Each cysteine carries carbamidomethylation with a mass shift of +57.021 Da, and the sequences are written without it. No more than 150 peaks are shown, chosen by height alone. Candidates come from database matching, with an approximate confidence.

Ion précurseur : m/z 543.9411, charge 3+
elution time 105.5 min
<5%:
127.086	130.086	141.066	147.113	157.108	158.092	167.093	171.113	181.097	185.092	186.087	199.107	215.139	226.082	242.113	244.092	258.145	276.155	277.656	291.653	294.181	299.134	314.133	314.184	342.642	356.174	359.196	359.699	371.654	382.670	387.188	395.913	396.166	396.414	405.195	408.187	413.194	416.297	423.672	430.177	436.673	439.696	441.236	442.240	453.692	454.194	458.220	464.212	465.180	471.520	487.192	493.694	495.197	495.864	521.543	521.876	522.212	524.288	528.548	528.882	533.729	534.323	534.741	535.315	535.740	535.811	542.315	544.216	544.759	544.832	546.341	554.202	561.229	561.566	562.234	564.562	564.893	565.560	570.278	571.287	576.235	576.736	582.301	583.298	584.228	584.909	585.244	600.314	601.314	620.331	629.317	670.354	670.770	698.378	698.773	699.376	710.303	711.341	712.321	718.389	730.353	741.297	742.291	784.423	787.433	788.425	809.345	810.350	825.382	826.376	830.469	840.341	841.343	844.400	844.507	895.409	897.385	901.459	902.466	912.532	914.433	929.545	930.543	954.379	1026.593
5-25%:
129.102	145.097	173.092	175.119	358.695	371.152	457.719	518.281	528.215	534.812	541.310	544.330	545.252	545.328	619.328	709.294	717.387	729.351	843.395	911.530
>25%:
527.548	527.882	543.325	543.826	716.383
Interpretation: KANQGTENAPTLEEK (0.99)
Mass error: +0.5 ppm; Source protein: Plasminogen-binding protein PgbA (pgbA, Q9ZLW8); Position in protein: 273-287; Protein's organism: Helicobacter pylori; Precursor neutral mass: 1628.801 Da; Order not shown by the fragments: K1-N3, Q4-T6
Identified fragments:
147.113 y(1)
276.155 y(2)
405.195 y(3)
518.281 y(4)
619.328 y(5)
716.383 y(6)
358.695 y(6)++
901.459 y(8)
314.184 b(3)
600.314 b(6)
729.351 b(7)
843.395 b(8)
914.433 b(9)
457.719 b(9)++
129.102 y(1)-H2O
130.086 y(1)-NH3
258.145 y(2)-H2O
387.188 y(3)-H2O
698.378 y(6)-H2O
582.301 b(6)-H2O
291.653 b(6)-H2O++
711.341 b(7)-H2O
712.321 b(7)-NH3
356.174 b(7)-H2O++
825.382 b(8)-H2O
826.376 b(8)-NH3
413.194 b(8)-H2O++
441.236 internal PTLE
570.278 internal PTLEE
359.196 y(6)++ 13C
359.699 y(6)++ 13C2
458.220 b(9)++ 13C
571.287 internal PTLEE 13C
601.314 b(6) 13C
620.331 y(5) 13C
699.376 y(6)-H2O 13C
717.387 y(6) 13C
718.389 y(6) 13C2
730.353 b(7) 13C
844.400 b(8) 13C
902.466 y(8) 13C

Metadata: Digest: trypsin.